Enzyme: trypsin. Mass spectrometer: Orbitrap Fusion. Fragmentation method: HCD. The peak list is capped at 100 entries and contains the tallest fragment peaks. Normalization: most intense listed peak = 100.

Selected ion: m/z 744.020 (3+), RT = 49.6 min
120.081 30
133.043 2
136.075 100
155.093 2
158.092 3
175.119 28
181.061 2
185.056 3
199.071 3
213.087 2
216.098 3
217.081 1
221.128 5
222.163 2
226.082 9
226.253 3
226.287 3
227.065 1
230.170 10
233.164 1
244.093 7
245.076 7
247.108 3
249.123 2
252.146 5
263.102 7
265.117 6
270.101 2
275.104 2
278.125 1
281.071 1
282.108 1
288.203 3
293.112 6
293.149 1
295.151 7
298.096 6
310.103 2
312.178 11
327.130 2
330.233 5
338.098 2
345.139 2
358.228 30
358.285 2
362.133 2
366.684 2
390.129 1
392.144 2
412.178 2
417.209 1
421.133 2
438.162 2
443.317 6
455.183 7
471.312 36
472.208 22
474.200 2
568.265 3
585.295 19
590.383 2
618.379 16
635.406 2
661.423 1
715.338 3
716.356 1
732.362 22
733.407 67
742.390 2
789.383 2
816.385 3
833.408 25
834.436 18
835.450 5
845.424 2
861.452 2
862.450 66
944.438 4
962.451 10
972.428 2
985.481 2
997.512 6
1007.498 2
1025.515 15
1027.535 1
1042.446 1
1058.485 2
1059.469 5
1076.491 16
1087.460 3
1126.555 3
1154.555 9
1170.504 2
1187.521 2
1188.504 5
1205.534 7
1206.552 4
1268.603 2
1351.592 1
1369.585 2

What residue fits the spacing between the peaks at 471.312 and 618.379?
The difference is 147.067, which corresponds to phenylalanine (F), residue mass 147.068.

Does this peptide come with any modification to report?
Yes, it bears a TMT 6/10/11-plex tag on the N-terminus and carbamidomethylation on C13.

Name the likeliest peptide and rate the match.
(tmt)-QIFDEYENETFLC(cam)HR (confident)

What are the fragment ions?
imm F	120.081
imm C(cam)	133.043
imm Y	136.075
y1-17	158.092
y1	175.119
internal-EN-28	216.098
internal-DE-28	217.081
internal-TF-28	221.128
internal-EN-18	226.082
internal-DE-18	227.065
intact tag	230.170
internal-EN	244.093
internal-DE	245.076
internal-TF	249.123
internal-FD	263.102
internal-EY-28	265.117
internal-C(cam)H-28	270.101
internal-EY-18	275.104
internal-EY	293.112
y4^2	293.149
y2-17	295.151
internal-C(cam)H	298.096
y2	312.178
internal-NET-18	327.130
a1	330.233
internal-NET	345.139
b1	358.228
y5^2	366.684
internal-FDE	392.144
y6^2	417.209
a2	443.317
y3-17	455.183
b2	471.312
y3	472.208
y4-17	568.265
y4	585.295
a3	590.383
b3	618.379
y5-17	715.338
y5	732.362
b4	733.407
y6-17	816.385
y6	833.408
b5-17	845.424
b5	862.450
y7-18	944.438
y7	962.451
a6	997.512
b6-18	1007.498
b6	1025.515
y8-18	1058.485
y8-17	1059.469
y8	1076.491
a7	1126.555
b7	1154.555
y9-18	1187.521
y9-17	1188.504
y9	1205.534
b8	1268.603

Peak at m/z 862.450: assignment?
m/z 862.450 represents b5, namely the first 5 residues (QIFDE), charge 1+.